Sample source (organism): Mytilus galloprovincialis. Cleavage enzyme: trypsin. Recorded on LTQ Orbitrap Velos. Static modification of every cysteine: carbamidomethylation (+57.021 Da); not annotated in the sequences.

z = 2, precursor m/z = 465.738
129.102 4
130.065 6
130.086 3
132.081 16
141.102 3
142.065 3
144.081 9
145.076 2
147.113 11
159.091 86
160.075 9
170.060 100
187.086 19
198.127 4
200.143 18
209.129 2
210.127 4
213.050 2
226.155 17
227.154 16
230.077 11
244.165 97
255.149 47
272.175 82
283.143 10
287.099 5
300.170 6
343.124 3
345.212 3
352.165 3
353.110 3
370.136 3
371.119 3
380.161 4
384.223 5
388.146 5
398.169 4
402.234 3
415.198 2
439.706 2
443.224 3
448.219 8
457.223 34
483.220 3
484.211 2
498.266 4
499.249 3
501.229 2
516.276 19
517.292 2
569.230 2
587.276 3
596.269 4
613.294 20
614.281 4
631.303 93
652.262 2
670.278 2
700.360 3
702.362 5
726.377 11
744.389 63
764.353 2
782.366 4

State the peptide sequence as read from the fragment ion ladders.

For precursor m/z 465.738 and charge 2+: neutral mass 929.461 Da.

y ladder from the C-terminus, baseline water + proton = 19.018:
y1 147.113: +128.095 = K
y2 244.165: +97.052 = P
y3 345.212: +101.047 = T
y4 402.234: +57.022 = G
y5 516.276: +114.042 = N
y6 631.303: +115.027 = D
y7 744.389: +113.086 = L/I
Step from the last y ion to MH+: 186.08 = W

b series read N-terminus first; origin at a proton (1.007):
b2 300.170: +299.163 = a gap that could be L/I + W
b3 415.198: +115.028 = D

matched_peptide = WIDNGTPK; calculated_mass = 929.461 Da. The mass differences alone cannot distinguish L from I.

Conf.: 99%
What each peak is: 244.165 y(2), 631.303 y(6), 159.091 imm W, 272.175 a(2), 744.389 y(7), 457.223 prec-17^2, 613.294 y(6)-18, 516.276 y(5), 226.155 y(2)-18, 230.077 int. DN, 726.377 y(7)-18, 147.113 y(1), 300.170 b(2), 384.223 y(4)-18, 287.099 int. DNG, 388.146 int. DNGT, 129.102 y(1)-18, 498.266 y(5)-18, 614.281 y(6)-17, 345.212 y(3), 130.086 y(1)-17, 499.249 y(5)-17, 402.234 y(4), 670.278 b(6)-17, 569.230 b(5)-17, 415.198 b(3)